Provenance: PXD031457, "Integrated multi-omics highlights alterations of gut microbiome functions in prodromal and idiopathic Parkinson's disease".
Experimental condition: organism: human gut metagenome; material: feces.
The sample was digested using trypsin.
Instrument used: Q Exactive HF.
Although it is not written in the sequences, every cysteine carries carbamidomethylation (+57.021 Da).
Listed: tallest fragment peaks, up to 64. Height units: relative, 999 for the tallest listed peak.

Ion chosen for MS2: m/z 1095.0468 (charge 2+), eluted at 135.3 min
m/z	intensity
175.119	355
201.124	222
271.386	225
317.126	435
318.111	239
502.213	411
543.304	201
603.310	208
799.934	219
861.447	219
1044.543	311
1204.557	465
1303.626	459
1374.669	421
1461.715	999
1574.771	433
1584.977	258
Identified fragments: y1 175.119, internal LS 201.124, internal VCG 317.126, b5 502.213, y5 603.310, y10 1044.543, y11 1204.557, y12 1303.626, y13 1374.669, y14 1461.715, y15 1574.771
Best candidate: DSVEAILSAVCGAIAEGLEER, probability 0.90
Mods: only the fixed ones
Molecular formula: C91H153N25O35S
Mass error: +5.0 ppm
Order not shown by the fragments: D1-A5, G12-E16, G17-E20